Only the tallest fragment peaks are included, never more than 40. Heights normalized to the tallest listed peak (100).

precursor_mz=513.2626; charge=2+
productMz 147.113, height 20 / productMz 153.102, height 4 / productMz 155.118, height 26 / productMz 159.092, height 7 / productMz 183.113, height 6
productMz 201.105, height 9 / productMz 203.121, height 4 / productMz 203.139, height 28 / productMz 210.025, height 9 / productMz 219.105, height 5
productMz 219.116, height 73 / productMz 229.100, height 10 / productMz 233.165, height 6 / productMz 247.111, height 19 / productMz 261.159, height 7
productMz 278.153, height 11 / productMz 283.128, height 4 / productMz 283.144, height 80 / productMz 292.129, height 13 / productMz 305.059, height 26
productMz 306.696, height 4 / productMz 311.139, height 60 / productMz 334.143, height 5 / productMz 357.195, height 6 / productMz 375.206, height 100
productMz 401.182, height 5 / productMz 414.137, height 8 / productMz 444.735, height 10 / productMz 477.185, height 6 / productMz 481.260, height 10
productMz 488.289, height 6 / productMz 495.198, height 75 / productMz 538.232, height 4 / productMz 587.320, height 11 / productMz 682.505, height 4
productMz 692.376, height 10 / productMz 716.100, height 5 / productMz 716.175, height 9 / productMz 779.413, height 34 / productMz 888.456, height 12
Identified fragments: 147.11 = y1; 183.11 = b2-CH4SO; 219.12 = a2; 229.10 = b2-H2O; 247.11 = b2; 278.15 = y2; 292.13 = internal SGF; 334.14 = b3; 357.20 = y3-H2O; 375.21 = y3; 481.26 = parent-CH4SO^2; 488.29 = y4; 538.23 = b5; 587.32 = b6-CH4SO; 692.38 = y6; 779.41 = y7
Candidate: M[Oxidation]VSGFIPMK - secure, 99%
Molecular formula: C46H76N10O12S2
Precursor mass error: +2.0 ppm
Bond coverage: 6 of 8
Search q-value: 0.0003
Species: Mus musculus

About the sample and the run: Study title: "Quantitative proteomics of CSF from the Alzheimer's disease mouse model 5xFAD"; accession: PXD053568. Sample organism: Mus musculus. Peptides were produced with trypsin as the protease. Precursors were fragmented using HCD; instrument: Q Exactive HF.